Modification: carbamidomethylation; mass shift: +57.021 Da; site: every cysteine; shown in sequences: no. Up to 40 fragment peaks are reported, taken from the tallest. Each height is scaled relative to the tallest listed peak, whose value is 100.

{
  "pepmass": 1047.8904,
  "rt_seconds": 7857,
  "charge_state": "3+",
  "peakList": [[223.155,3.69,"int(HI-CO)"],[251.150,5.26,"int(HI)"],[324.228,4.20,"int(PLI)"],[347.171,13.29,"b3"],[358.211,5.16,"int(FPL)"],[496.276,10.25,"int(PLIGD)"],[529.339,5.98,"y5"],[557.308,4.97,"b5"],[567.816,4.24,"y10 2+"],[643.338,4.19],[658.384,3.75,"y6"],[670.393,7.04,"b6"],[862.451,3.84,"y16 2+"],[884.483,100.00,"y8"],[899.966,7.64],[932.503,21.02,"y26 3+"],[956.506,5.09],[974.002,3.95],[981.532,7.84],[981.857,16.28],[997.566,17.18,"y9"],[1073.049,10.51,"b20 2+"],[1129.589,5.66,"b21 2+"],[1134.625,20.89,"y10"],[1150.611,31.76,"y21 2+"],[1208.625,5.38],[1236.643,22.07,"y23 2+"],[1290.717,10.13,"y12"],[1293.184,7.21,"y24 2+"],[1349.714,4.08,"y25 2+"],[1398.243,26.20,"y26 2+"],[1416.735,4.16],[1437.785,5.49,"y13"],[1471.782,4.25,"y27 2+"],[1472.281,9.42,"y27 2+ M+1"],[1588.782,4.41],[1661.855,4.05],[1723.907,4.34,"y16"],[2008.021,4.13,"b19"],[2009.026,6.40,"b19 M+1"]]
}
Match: AQFPLIGDPTHQLTNAFGVHIPEEGLALR
Match confidence: 99%
Competing matches: nothing close
Molecular formula: C143H221N39O41 | Calculated mass: 3140.6407 Da | Mass error: +2.8 ppm | Explained intensity: 86% | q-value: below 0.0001 | Taxon: Pseudomonas aeruginosa | Observed mass: 3140.649 Da | Order not fixed by the main ion series: A1-Q2, G7-D8, P9-L13, T14-A16, G18-V19, P22-E23, G25-R29

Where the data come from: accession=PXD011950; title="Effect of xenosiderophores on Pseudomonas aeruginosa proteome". Sample species: Pseudomonas aeruginosa PAO1. Conditions of this sample: strain: PAO1; material: cell lysate; medium: iron-starvation medium. The digestion used trypsin. MS/MS acquired on Q Exactive.